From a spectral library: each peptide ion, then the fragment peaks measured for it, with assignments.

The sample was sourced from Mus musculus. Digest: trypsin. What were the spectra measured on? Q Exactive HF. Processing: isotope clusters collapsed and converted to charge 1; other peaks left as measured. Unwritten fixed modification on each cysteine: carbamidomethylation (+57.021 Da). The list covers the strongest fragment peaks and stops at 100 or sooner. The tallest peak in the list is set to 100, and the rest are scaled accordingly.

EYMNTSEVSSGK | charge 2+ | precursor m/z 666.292
pico m/z 92.016, int. 19
pico m/z 101.071, int. 4
pico m/z 102.055, int. 4 [a_1]
pico m/z 103.021, int. 2
pico m/z 104.053, int. 18 [imm. M]
pico m/z 110.071, int. 7
pico m/z 112.050, int. 2
pico m/z 115.021, int. 3
pico m/z 120.081, int. 3
pico m/z 129.102, int. 19 [y_1-18]
pico m/z 130.086, int. 10 [y_1-17]
pico m/z 134.027, int. 2
pico m/z 136.076, int. 31 [imm. Y]
pico m/z 147.112, int. 15 [y_1]
pico m/z 149.045, int. 2
pico m/z 160.042, int. 13
pico m/z 163.086, int. 2
pico m/z 167.056, int. 4
pico m/z 171.076, int. 3
pico m/z 175.118, int. 2
pico m/z 176.019, int. 14
pico m/z 178.053, int. 100
pico m/z 179.037, int. 2
pico m/z 180.048, int. 7
pico m/z 181.098, int. 2
pico m/z 185.091, int. 2
pico m/z 194.031, int. 2
pico m/z 198.087, int. 2
pico m/z 199.073, int. 2
pico m/z 199.180, int. 4
pico m/z 200.139, int. 2
pico m/z 201.069, int. 2
pico m/z 202.086, int. 3
pico m/z 204.135, int. 5 [y_2]
pico m/z 209.091, int. 18
pico m/z 210.025, int. 26
pico m/z 212.021, int. 2
pico m/z 212.040, int. 3
pico m/z 213.086, int. 2
pico m/z 216.065, int. 2
pico m/z 216.098, int. 4
pico m/z 225.043, int. 5
pico m/z 227.102, int. 24
pico m/z 227.175, int. 6
pico m/z 228.134, int. 2
pico m/z 234.145, int. 2
pico m/z 239.095, int. 4
pico m/z 243.133, int. 2
pico m/z 244.063, int. 5
pico m/z 246.090, int. 3
pico m/z 247.107, int. 13
pico m/z 249.159, int. 5
pico m/z 260.040, int. 23
pico m/z 260.196, int. 5
pico m/z 265.117, int. 32 [a_2]
pico m/z 285.009, int. 5
pico m/z 291.165, int. 8 [y_3]
pico m/z 293.114, int. 8 [b_2]
pico m/z 299.138, int. 19
pico m/z 310.176, int. 12
pico m/z 327.133, int. 17
pico m/z 340.186, int. 10
pico m/z 345.142, int. 6
pico m/z 355.068, int. 5
pico m/z 359.028, int. 34
pico m/z 362.170, int. 6
pico m/z 363.133, int. 4
pico m/z 378.198, int. 16 [y_4]
pico m/z 379.128, int. 25
pico m/z 390.165, int. 32
pico m/z 406.142, int. 4 [b_3-18]
pico m/z 407.122, int. 14
pico m/z 421.210, int. 7
pico m/z 429.086, int. 2
pico m/z 430.235, int. 2
pico m/z 439.225, int. 2
pico m/z 440.220, int. 2
pico m/z 458.227, int. 3
pico m/z 459.255, int. 3 [y_5-18]
pico m/z 475.256, int. 5
pico m/z 477.266, int. 7 [y_5]
pico m/z 485.241, int. 3
pico m/z 492.209, int. 3
pico m/z 503.248, int. 9
pico m/z 508.206, int. 2
pico m/z 509.238, int. 2
pico m/z 520.206, int. 2
pico m/z 525.229, int. 6
pico m/z 535.217, int. 5
pico m/z 553.229, int. 10
pico m/z 606.307, int. 3 [y_6]
pico m/z 648.304, int. 2
pico m/z 693.340, int. 11 [y_7]
pico m/z 794.392, int. 8 [y_8]
pico m/z 890.420, int. 2 [y_9-18]
pico m/z 891.394, int. 4 [y_9-17]
pico m/z 905.677, int. 2
pico m/z 908.426, int. 8 [y_9]
pico m/z 1022.443, int. 2 [y_10-17]
pico m/z 1039.460, int. 4 [y_10]
Match confidence: high

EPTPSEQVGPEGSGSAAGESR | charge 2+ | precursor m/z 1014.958
pico m/z 157.096, int. 4 [VG internal]
pico m/z 160.042, int. 8
pico m/z 175.117, int. 3 [y_1]
pico m/z 176.019, int. 11
pico m/z 178.053, int. 61
pico m/z 180.047, int. 5
pico m/z 194.030, int. 4
pico m/z 199.070, int. 4
pico m/z 210.025, int. 22
pico m/z 214.969, int. 3
pico m/z 236.834, int. 3
pico m/z 240.096, int. 4
pico m/z 240.121, int. 3
pico m/z 260.040, int. 35
pico m/z 262.057, int. 6
pico m/z 262.150, int. 11 [y_2]
pico m/z 268.129, int. 4
pico m/z 280.065, int. 3
pico m/z 296.123, int. 6 [PSE-18 internal]
pico m/z 310.140, int. 3 [b_3-18]
pico m/z 314.132, int. 7 [PSE internal]
pico m/z 363.166, int. 3
pico m/z 397.171, int. 4
pico m/z 424.181, int. 4
pico m/z 442.192, int. 19 [PSEQ internal]
pico m/z 448.214, int. 7 [y_4]
pico m/z 476.212, int. 9
pico m/z 487.942, int. 3
pico m/z 494.223, int. 8 [b_5-18]
pico m/z 519.247, int. 7 [y_5]
pico m/z 541.258, int. 5 [PSEQV internal]
pico m/z 605.256, int. 8
pico m/z 623.260, int. 6 [b_6-18]
pico m/z 722.291, int. 6
pico m/z 734.330, int. 7 [y_8]
pico m/z 842.866, int. 4 [y_18-17^2]
pico m/z 851.876, int. 4
pico m/z 868.396, int. 4 [b_8]
pico m/z 878.388, int. 19 [y_10]
pico m/z 1104.488, int. 24 [y_12]
pico m/z 1161.509, int. 100 [y_13]
pico m/z 1260.575, int. 30 [y_14]
pico m/z 1369.306, int. 5
pico m/z 1388.640, int. 7 [y_15]
pico m/z 1389.666, int. 4
pico m/z 1701.779, int. 5 [y_18]
pico m/z 1702.745, int. 4
Match confidence: high